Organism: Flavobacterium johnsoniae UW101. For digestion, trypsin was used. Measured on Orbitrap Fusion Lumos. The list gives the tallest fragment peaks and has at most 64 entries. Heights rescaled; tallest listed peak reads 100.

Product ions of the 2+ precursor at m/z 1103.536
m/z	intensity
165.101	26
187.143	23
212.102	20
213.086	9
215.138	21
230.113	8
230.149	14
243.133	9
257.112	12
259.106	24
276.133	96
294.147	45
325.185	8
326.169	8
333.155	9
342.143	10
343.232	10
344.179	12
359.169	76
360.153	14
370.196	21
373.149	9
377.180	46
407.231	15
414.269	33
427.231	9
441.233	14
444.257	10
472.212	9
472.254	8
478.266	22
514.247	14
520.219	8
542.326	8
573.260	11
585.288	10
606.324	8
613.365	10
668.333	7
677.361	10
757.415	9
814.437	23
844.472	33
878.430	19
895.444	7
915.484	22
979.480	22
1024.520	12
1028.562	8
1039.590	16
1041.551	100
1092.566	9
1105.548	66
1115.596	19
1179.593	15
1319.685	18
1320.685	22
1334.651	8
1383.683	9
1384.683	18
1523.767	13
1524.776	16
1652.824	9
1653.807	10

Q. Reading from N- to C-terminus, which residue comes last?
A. Lysine (K).

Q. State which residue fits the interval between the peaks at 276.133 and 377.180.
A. The gap is 101.047, which matches threonine (T), residue mass 101.048.

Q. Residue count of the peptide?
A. Residues: 21.

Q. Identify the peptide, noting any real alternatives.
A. FQTIEGFGFSLTGGSAQAIM(ox)K, 99%

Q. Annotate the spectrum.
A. y2 294.147 | y3 407.231 | y4 478.266 | y5 606.324 | y6 677.361 | y9 878.430 | y10 979.480 | y11 1092.566 | y12 1179.593 | y14 1383.683 | b2 276.133 | b3 377.180 | y2-CH4SO 230.149 | y3-CH4SO 343.232 | y4-CH4SO 414.269 | y5-CH4SO 542.326 | y6-CH4SO 613.365 | y8-CH4SO 757.415 | y9-CH4SO 814.437 | y10-CH4SO 915.484 | y11-CH4SO 1028.562 | y12-CH4SO 1115.596 | y14-CH4SO 1319.685 | y16-CH4SO 1523.767 | y17-CH4SO 1652.824 | b2-NH3 259.106 | b3-H2O 359.169 | b3-NH3 360.153 | b4-H2O 472.254 | TIE-H2O internal 326.169 | TIE internal 344.179 | y14-CH4SO M+1 1320.685 | y16-CH4SO M+1 1524.776